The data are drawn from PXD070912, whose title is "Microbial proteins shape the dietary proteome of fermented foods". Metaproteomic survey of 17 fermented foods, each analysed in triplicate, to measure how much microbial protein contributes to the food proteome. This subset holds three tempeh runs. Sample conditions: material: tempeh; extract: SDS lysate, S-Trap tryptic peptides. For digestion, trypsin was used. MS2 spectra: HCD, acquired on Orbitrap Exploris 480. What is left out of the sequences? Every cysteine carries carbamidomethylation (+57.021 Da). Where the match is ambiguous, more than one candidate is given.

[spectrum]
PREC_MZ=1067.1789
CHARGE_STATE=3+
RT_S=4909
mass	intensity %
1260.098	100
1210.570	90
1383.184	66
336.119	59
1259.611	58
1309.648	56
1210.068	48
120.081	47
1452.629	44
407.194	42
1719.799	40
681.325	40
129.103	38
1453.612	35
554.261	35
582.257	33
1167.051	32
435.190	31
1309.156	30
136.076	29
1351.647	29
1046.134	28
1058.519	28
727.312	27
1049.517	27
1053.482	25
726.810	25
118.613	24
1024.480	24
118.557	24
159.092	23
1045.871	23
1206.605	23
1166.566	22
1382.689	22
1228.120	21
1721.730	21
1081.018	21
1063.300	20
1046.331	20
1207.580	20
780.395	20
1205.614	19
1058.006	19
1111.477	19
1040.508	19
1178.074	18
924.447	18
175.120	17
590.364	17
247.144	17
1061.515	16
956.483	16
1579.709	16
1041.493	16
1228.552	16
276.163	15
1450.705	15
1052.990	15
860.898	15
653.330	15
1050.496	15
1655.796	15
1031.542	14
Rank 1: YGDVFVVSGDLAQ(+0.98)KPVAPEDAAMM(+15.99)QSAETR
Probability correct: 0.40
Not ruled out: YGDVFVVSGDLAQ(+0.98)KPVAPEDAAM(+15.99)MQSAETR, 0.30; YGDVFVVSGDLAQKPVAPEDAAMM(+15.99)QSAETR picked at isotope +1, 0.15
Neutral mass: 3198.515 Da
Peak identities, taking the likeliest candidate: 175.120 (y1); 276.163 (y2); 1111.477 (y10); 1452.629 (y13); 726.810 (y13++); 1719.799 (y16); 1024.480 (y19++); 1081.018 (y20++); 1167.051 (y22++); 1210.570 (y23++); 1260.098 (y24++); 1309.648 (y25++); 1383.184 (y26++); 336.119 (b3); 435.190 (b4); 582.257 (b5); 681.325 (b6); 780.395 (b7); 924.447 (b9); 407.194 (a4); 554.261 (a5); 653.330 (a6); 247.144 (int. VF); 120.081 (Imm-F); 136.076 (Imm-Y); 727.312 (y13++ M+1)